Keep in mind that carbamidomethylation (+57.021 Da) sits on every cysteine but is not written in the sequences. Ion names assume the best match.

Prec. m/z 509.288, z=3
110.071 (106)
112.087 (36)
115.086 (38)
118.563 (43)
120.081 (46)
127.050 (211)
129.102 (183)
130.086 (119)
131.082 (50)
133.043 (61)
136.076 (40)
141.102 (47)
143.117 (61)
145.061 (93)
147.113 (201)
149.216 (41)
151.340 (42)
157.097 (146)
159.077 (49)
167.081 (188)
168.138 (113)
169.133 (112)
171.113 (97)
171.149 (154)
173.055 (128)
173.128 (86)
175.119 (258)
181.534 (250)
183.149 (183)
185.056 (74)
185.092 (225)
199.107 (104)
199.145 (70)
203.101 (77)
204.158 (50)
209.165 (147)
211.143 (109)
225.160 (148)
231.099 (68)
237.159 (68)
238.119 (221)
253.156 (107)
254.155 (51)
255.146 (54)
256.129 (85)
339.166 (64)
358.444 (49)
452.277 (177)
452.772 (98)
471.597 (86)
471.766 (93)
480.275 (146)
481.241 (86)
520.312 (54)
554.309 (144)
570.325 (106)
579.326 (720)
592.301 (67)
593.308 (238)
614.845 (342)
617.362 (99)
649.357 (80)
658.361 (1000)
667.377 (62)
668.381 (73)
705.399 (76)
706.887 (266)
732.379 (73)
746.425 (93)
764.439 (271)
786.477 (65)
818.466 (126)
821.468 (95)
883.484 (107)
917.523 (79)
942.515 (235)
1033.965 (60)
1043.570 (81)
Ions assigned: 175.119: y1 +R | 593.308: y5 | 480.275: y8++ +PLR | 579.326: y10++ +PT | 614.845: y11++ +A | 658.361: y12++ +S | 706.887: y13++ +P | 471.597: y13+++ | 211.143: b2 +LP | 732.379: y6-NH3 | 942.515: y8-NH3 | 471.766: y8-NH3++ | 1043.570: y9-NH3 | 570.325: y10-H2O++ | 649.357: y12-H2O++ | 183.149: a2 | 238.119: internal-PSA-H2O | 256.129: internal-PSA | 112.087: Imm-R-NH3 | 120.081: Imm-F
Sequences that fit:
- LPSAPTPLRPSFSR - secure
Modifications: none | Calculated monoisotopic mass: 1524.8413 Da | Source protein: Caskin-2 (Caskin2, Q8VHK1) | Protein positions: 356-369 | Species: Mus musculus | Neutral mass: 1524.842 Da | Order taken from the database: P5-T6, P7-R9, P10-S13

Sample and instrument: Sample organism: Mus musculus. The study asks how loss of the microfibril protein MFAP-2 affects the extracellular matrix in fibrotic mouse liver. Livers from Mfap2 knockout mice and wild-type littermates, both given carbon tetrachloride (CCl4) for 8 weeks, were decellularized, and the insoluble matrisome of the scaffolds was compared by label-free proteomics. Conditions of this sample: material: liver extracellular matrix scaffold; genotype: wild type (Mfap2+/+ littermate); treatment: carbon tetrachloride (CCl4) injection; time: 8 weeks of CCl4; extract: decellularized insoluble matrix, in-solution digest. Proteins were cut into peptides with trypsin. MS instrument: LTQ Orbitrap Elite | fragmentation: HCD.